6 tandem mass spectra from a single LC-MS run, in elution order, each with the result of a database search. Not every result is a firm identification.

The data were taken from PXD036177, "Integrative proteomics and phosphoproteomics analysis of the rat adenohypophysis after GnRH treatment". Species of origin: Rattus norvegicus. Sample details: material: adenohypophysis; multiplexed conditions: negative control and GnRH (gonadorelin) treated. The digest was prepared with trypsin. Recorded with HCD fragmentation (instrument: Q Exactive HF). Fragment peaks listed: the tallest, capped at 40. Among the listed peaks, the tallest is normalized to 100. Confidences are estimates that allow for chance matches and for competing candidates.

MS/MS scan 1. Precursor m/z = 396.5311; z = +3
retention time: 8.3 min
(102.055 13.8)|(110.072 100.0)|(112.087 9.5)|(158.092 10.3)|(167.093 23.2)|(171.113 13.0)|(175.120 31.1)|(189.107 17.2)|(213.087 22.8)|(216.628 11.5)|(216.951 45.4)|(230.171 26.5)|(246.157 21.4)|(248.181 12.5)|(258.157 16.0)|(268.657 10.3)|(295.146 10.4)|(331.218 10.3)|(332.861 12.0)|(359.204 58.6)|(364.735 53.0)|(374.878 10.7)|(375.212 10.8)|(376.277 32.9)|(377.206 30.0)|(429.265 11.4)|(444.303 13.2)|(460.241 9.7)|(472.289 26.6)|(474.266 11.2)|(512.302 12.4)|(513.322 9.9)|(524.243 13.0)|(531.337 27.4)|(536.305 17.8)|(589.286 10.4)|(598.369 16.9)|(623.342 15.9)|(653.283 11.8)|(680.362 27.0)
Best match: (tmt)-M(ox)M(ox)EAFAAR
Confidence: 0.90
Alternative assignments: none
Monoisotopic mass: 1186.5678 Da; Explained intensity: 22%; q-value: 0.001
Fragment matches:
175.120  y1
246.157  y2
377.206  b1
524.243  b2
653.283  b3
158.092  y1-NH3
460.241  b2-CH4SO
589.286  b3-CH4SO
102.055  immonium E
112.087  immonium R-NH3
230.171  whole tag

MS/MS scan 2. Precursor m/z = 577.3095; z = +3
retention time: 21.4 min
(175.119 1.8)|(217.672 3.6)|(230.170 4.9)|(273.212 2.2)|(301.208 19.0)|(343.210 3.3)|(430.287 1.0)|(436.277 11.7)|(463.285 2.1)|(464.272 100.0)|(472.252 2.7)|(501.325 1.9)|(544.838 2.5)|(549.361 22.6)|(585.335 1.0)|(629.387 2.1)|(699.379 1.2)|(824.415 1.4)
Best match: (tmt)-LSAQSNSNNIEPAR
Confidence: 0.90
Alternative assignments: none
Monoisotopic mass: 1728.8958 Da; Explained intensity: 11%; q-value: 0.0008; From protein: E3 ubiquitin-protein ligase TRIP12 (Trip12, F1LP64)
Fragment matches:
175.119  y1
343.210  y3
472.252  y4
585.335  y5
699.379  y6
430.287  b2
501.325  b3
629.387  b4
230.170  whole tag

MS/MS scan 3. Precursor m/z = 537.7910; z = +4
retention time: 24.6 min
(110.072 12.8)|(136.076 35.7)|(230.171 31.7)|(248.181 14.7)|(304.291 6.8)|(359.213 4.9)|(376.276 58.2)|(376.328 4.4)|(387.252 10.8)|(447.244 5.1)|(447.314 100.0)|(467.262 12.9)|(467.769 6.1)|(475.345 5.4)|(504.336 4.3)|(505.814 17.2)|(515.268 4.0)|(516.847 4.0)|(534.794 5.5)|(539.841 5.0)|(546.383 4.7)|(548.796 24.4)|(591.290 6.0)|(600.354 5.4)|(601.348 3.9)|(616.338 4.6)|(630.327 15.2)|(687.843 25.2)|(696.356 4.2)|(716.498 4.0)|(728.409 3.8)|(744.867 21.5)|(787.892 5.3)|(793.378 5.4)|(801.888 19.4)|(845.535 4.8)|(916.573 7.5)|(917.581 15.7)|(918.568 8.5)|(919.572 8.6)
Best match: (tmt)-AK(tmt)DC(cam)YYDNNVAK(tmt)
Confidence: 0.99
Alternative assignments: none
Monoisotopic mass: 2147.1290 Da; Explained intensity: 67%; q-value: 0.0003; From protein: Basement membrane-specific heparan sulfate proteoglycan core protein (Lama1, D4A409)
Fragment matches:
376.276  y1
447.314  y2
546.383  y3
387.252  b3 2+
467.262  b4 2+
548.796  b5 2+
630.327  b6 2+
687.843  b7 2+
744.867  b8 2+
801.888  b9 2+
793.378  b9-NH3 2+
136.076  immonium Y
230.171  whole tag

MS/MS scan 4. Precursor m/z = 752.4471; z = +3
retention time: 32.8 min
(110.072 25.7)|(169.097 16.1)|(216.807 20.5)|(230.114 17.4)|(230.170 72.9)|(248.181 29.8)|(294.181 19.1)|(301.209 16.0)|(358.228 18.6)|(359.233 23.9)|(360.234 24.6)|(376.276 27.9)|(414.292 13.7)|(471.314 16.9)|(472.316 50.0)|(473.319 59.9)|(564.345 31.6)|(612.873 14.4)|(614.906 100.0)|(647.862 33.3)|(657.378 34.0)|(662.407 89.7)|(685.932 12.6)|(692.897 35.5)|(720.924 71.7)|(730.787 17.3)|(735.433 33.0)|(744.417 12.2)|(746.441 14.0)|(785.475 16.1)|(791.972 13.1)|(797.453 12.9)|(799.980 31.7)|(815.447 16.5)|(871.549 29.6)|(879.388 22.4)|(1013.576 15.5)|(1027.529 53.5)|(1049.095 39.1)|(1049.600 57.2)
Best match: (tmt)-ALQDSAPDK(tmt)PVAVEK(tmt)
Confidence: 0.99
Alternative assignments: none
Monoisotopic mass: 2254.3141 Da; Explained intensity: 38%; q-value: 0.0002
Fragment matches:
376.276  y1
871.549  y6
614.906  y7 2+
799.980  y11 2+
301.209  b1
414.292  b2
657.378  b4
744.417  b5
815.447  b6
1027.529  b8
692.897  b9 2+
294.181  y3-NH3 2+
746.441  prec-H2O 3+
230.170  whole tag

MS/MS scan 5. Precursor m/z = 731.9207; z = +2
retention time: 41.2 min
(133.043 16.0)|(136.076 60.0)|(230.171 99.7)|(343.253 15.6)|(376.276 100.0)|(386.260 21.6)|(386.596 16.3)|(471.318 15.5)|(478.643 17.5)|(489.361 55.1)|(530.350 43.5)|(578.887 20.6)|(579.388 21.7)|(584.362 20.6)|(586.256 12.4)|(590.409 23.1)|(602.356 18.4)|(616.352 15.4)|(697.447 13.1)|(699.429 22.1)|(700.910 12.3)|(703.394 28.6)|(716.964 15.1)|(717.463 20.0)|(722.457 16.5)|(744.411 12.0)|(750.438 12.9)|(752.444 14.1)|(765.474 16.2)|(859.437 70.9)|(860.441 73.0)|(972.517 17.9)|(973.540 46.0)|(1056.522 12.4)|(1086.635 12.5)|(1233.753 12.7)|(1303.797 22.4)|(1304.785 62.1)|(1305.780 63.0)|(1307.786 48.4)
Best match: (tmt)-VTWAGDLDK(tmt)
Confidence: 0.70
Alternative assignments: none
Fragment matches:
376.276  y1
744.411  b5
859.437  b6
972.517  b7
230.171  whole tag
860.441  b6 13C

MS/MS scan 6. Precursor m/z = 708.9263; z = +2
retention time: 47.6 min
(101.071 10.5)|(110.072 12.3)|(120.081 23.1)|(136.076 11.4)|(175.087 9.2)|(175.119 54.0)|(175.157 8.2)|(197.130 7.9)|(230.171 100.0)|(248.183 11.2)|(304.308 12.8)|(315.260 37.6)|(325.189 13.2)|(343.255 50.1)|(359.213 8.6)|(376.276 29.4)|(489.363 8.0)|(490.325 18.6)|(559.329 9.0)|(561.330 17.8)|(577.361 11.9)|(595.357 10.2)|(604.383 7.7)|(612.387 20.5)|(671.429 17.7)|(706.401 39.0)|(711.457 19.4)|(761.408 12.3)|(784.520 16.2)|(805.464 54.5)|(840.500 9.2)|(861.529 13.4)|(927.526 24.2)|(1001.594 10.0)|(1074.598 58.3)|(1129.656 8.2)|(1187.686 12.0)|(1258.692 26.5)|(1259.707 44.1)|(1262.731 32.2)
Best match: (tmt)-IFSEVPVQLR
Confidence: 0.99
Alternative assignments: none
Monoisotopic mass: 1415.8339 Da; Explained intensity: 64%; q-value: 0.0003; From protein: Calpain-6 (Capn6, O88501)
Fragment matches:
175.119  y1
612.387  y5
711.457  y6
840.500  y7
927.526  y8
1074.598  y9
343.255  b1
490.325  b2
577.361  b3
706.401  b4
805.464  b5
1001.594  b7
1129.656  b8
595.357  y5-NH3
315.260  a1
197.130  int(VP)
325.189  int(PVQ)
101.071  immonium Q
120.081  immonium F
230.171  whole tag